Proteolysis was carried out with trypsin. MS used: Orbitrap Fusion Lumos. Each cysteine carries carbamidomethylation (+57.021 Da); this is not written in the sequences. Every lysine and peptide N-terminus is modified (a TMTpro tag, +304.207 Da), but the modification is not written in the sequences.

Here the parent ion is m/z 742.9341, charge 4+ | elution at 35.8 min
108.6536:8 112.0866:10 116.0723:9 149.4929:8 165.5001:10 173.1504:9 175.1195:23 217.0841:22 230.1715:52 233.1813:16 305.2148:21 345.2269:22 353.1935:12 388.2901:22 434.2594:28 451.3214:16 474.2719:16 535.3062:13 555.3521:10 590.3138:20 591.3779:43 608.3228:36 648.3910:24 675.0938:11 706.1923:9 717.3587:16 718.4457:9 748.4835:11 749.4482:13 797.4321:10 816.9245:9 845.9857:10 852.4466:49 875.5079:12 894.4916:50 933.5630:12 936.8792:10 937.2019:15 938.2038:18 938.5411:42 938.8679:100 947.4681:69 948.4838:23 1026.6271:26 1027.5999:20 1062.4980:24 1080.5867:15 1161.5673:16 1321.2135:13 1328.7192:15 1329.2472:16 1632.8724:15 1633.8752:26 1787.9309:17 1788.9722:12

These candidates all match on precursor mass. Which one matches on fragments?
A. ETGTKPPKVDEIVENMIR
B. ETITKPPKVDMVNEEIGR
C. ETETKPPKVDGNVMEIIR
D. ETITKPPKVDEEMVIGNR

Choice B, ETITKPPKVDMVNEEIGR. Matched b and y ions: 4 for A, 16 for B, 4 for C and 12 for D.

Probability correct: 0.99
Ions assigned: 112.0866 -> Imm-R-NH3 | 175.1195 -> y1 | 305.2148 -> tag ion | 345.2269 -> y3 | 434.2594 -> b1 | 474.2719 -> y4 | 535.3062 -> b2 | 591.3779 -> b5^2 | 648.3910 -> b3 | 717.3587 -> y6 | 718.4457 -> b11^3 | 749.4482 -> b4 | 797.4321 -> y11^2 | 875.5079 -> b15^3 | 894.4916 -> y13^2 | 947.4681 -> y8 | 1062.4980 -> y9 | 1161.5673 -> y10